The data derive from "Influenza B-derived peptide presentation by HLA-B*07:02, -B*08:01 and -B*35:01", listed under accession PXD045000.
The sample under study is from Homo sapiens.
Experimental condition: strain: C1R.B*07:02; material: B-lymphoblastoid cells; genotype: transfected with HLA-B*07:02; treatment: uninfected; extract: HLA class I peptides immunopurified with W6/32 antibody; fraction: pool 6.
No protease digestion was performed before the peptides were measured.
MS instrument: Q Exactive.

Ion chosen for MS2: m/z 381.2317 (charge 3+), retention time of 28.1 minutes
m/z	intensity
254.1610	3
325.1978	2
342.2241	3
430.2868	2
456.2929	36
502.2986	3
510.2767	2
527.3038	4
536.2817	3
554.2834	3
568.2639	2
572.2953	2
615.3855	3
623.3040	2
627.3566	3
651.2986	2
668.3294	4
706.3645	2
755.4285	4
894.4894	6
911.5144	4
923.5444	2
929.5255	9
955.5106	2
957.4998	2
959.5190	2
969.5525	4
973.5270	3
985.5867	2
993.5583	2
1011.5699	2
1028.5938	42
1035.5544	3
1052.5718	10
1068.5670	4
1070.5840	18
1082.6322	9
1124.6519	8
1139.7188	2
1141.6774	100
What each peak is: y4+ = 502.2986, b4-NH3+ = 510.2767, b4+ = 527.3038, y5+ = 615.3855, b6+ = 755.4285, b7-NH3+ = 894.4894, b7+ = 911.5144, y8+ = 985.5867, b8-NH3+ = 993.5583, p+ = 1141.6774
Interpretation: RVRDLDRVL, 0.90
Mods: none
Elemental formula: C48H88N18O14
Calculated mass: 1140.6727 Da
Share of listed intensity explained: 41%
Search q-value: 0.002
Species: Homo sapiens